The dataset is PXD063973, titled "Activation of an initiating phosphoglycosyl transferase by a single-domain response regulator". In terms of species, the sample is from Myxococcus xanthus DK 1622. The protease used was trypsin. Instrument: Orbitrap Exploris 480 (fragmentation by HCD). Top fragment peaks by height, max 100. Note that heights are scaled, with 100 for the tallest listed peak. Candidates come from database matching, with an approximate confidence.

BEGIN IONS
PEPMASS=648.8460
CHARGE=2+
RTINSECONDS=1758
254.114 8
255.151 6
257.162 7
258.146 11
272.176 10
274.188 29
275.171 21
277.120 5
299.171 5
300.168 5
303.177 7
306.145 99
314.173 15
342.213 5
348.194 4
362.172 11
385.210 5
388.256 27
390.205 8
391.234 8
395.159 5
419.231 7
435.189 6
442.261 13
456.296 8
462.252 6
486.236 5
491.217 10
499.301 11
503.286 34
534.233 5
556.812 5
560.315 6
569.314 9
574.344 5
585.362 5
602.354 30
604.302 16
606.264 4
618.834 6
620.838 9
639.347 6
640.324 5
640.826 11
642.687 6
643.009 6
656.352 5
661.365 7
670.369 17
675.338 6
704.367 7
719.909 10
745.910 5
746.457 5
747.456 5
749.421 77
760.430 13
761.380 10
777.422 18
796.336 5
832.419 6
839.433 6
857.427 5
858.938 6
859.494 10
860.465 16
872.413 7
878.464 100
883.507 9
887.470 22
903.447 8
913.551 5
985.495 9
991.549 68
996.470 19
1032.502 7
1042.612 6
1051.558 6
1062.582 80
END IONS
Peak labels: [(275.171, "y2 +QK"), (388.256, "y3 +I"), (503.286, "y4 +D"), (602.354, "y5 +V"), (749.421, "y6 +F"), (878.464, "y7 +E"), (991.549, "y8 +L"), (1062.582, "y9 +A"), (306.145, "b3 +AYA"), (419.231, "b4 +L"), (257.162, "y2-H2O"), (258.146, "y2-NH3"), (391.234, "a4"), (277.120, "int(EF)"), (314.173, "int(ALE)"), (348.194, "int(YAL)"), (362.172, "int(FVD)"), (390.205, "int(LEF)"), (491.217, "int(EFVD)")]
Peptide: AYALEFVDIQK
ID confidence: 99%
Formula: C61H93N13O18; Precursor error: +1.0 ppm; Share of listed intensity explained: 56%; Bond coverage: 8 of 10; Organism: Myxococcus xanthus; Neutral mass: 1295.677 Da; Order not shown by the fragments: A1-Y2, Q10-K11